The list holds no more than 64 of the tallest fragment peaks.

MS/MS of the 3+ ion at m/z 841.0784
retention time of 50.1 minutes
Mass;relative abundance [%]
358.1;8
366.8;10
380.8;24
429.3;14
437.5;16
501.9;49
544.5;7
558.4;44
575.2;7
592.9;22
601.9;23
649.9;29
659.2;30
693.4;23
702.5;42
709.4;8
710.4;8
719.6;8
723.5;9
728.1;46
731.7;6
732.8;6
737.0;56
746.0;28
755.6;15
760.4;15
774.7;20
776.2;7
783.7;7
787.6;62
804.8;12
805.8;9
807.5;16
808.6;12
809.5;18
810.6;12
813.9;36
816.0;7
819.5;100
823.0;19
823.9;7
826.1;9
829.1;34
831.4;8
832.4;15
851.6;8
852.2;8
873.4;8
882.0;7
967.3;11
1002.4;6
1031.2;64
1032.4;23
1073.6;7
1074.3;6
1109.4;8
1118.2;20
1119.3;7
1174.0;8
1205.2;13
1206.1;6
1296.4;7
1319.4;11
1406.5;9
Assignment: [TMT6plex]-QAPPHIELSNSSPDPM[Oxidation]AEAER
Confidence: very strong
Modified residues: a TMT 6/10/11-plex tag on the N-terminus and oxidation on M16 | Formula: C103[13C]4H170N29[15N]O38S | Theoretical neutral mass: 2520.2118 Da | Precursor mass error: +0.6 ppm | Matched intensity: 56% | Backbone bonds with an ion: 14 of 20 | Protein: PALM2-AKAP2 fusion protein (PALM2AKAP2, Q9Y2D5) | Protein positions: 341-361 | Species: Homo sapiens
Interpreted peaks: y7+ at 819.5, y9+ at 1031.2, b12-H2O++ at 737.0, b7++ at 501.9, b8++ at 558.4, b11++ at 702.5, b10++ at 659.2, b10-H2O++ at 649.9, b12++ at 746.0, b5++ at 380.8, b9++ at 601.9, b11-H2O++ at 693.4, y10+ at 1118.2, b6++ at 437.5, b5+ or y14++ at 760.4, b2+ at 429.3, y11+ at 1205.2, y12+ at 1319.4, y13+ at 1406.5, b20++ at 1174.0, b6+ at 873.4, b1+ at 358.1, b19++ at 1109.4, b14++ at 852.2, y10+ isotope at 1119.3, y5+ at 575.2, b7+ at 1002.4, y11+ isotope at 1206.1

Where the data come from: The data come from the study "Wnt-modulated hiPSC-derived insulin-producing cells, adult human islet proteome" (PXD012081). Sample origin: Homo sapiens. Sample details: run type: fraction series; material: hiPSC-derived pancreatic endocrine cells and adult pancreatic islets (mixed in TMT pool); extract: basic pH reversed-phase peptide fraction. Cleaved with trypsin. Mass spectrometer: Orbitrap Fusion. Fragmentation method: CID. Fragment m/z values are accurate only to about 0.5.